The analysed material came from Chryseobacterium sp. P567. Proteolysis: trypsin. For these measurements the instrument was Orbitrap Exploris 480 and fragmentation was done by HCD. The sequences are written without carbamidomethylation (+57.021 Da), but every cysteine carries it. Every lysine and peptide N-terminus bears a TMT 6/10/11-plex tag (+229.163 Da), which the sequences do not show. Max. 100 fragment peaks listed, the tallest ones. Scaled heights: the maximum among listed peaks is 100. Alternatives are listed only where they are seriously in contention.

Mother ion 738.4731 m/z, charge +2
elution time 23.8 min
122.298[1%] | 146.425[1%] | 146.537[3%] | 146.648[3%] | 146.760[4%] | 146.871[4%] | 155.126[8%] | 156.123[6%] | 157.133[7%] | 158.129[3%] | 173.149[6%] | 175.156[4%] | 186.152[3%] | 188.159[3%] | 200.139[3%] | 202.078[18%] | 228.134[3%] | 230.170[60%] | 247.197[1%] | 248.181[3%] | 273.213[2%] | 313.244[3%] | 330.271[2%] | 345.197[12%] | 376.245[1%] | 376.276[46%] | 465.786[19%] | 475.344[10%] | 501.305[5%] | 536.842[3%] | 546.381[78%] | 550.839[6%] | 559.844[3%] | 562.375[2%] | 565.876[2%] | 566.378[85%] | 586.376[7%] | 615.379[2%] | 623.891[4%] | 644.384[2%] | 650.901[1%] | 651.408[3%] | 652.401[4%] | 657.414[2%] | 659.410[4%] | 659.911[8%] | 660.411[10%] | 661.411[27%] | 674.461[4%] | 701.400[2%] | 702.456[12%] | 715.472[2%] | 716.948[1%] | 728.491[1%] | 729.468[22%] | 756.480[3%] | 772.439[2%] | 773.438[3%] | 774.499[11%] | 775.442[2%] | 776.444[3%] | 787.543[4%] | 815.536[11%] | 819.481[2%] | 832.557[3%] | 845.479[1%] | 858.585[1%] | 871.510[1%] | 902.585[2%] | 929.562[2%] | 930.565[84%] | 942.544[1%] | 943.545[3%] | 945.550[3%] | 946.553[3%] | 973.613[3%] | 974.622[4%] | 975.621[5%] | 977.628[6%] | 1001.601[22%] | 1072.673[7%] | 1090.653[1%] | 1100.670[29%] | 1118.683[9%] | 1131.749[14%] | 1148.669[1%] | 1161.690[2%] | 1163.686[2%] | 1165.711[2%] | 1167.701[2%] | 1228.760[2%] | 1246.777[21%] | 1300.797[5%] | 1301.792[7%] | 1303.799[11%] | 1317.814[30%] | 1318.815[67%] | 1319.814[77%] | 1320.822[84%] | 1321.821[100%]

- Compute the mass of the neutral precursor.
  It is 1474.932 Da, since (m/z − 1.00728) × 2 gives that value.

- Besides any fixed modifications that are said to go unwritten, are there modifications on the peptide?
  No modification to report.

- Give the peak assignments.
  [(566.38, "y6^2"), (930.57, "b4"), (546.38, "y3"), (230.17, "cleaved tag"), (376.28, "y1"), (1100.67, "b6"), (661.41, "y4"), (1001.60, "b5"), (729.47, "parent-H2O^2"), (465.79, "b4^2"), (1131.75, "y6"), (345.20, "b1"), (702.46, "b2"), (815.54, "b3"), (774.50, "y5"), (475.34, "y2"), (1072.67, "a6"), (586.38, "internal-KLD"), (550.84, "b6^2"), (501.31, "b5^2"), (787.54, "a3"), (674.46, "a2"), (973.61, "a5"), (756.48, "y5-H2O"), (644.38, "y4-NH3"), (657.41, "internal-KLDA")]

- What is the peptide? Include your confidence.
  DKLDAVK
Assignment confidence: 99%